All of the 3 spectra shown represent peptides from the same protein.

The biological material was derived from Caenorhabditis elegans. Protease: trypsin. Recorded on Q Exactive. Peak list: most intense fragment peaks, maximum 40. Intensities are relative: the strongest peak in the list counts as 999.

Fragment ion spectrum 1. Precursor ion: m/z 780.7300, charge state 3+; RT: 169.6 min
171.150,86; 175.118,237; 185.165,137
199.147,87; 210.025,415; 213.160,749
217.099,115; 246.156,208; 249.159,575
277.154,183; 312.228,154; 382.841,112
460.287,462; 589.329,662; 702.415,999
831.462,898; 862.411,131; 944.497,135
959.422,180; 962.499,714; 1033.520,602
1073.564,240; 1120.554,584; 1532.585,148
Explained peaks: 175.118: y1 +R | 246.156: y2 +A | 460.287: y4 +TI | 589.329: y5 +E | 702.415: y6 +L | 831.462: y7 +E | 962.499: y8 +M | 1033.520: y9 +A | 1120.554: y10 +S | 213.160: b2 +VL | 312.228: b3 +V | 1073.564: b11 | 944.497: y8-H2O | 185.165: a2
Peptide call: VLVVQGDSAFGFSAMELETIAR [0.90]

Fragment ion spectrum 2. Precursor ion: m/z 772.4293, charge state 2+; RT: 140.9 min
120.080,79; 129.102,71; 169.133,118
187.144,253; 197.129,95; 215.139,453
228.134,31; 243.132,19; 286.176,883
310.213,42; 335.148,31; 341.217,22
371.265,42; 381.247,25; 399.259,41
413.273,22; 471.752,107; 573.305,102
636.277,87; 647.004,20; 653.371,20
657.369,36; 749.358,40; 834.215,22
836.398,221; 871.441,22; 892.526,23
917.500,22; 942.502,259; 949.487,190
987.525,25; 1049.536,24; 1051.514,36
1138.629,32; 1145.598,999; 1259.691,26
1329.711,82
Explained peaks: 335.148: y2 +C[+57.0215]R | 636.277: y5 +TAE | 749.358: y6 +L | 836.398: y7 +S | 949.487: y8 +L | 1145.598: y10 +PV | 573.305: y10 2+ | 1329.711: y12 +AL | 215.139: b2 +TL | 286.176: b3 +A | 399.259: b4 +L | 197.129: b2-H2O | 381.247: b4-H2O | 187.144: a2 | 371.265: a4 | 310.213: internal LPV | 413.273: internal VLSL
Peptide call: TLALPVLSLTAEC[+57.0215]R [0.99]

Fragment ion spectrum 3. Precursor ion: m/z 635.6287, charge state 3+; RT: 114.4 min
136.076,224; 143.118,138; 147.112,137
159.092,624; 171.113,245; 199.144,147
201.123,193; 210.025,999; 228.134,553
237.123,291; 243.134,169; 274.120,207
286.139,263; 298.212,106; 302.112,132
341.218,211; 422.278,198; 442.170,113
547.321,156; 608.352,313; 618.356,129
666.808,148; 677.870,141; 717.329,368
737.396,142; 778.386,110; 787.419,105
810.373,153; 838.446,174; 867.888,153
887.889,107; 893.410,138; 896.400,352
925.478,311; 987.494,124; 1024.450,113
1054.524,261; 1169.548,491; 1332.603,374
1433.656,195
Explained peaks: 147.112: y1 +K | 422.278: y3 +FK | 608.352: y4 +W | 737.396: y5 +E | 838.446: y6 +T | 925.478: y7 +S | 1054.524: y8 +E | 1169.548: y9 +D | 1332.603: y10 +Y | 666.808: y10 2+ | 1433.656: y11 +T | 717.329: y11 2+ | 810.373: y12 2+ +W | 867.888: y13 2+ +D | 896.400: y14 2+ +G | 171.113: b2 +LG | 286.139: b3 +D | 887.889: y14-NH3 2+ | 143.118: a2 | 274.120: internal DW-CO | 302.112: internal DW | 136.076: imm Y | 159.092: imm W
Peptide call: LGDWTYDESTEWFKK [0.99]

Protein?
2-hydroxyacyl-CoA lyase (hacl-1, Q17474).

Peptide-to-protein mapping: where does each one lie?
LGDWTYDESTEWFKK (395-409), VLVVQGDSAFGFSAMELETIAR (507-528), TLALPVLSLTAECR (560-573).

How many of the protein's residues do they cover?
Residue count: 51 covered of 634 total (8%).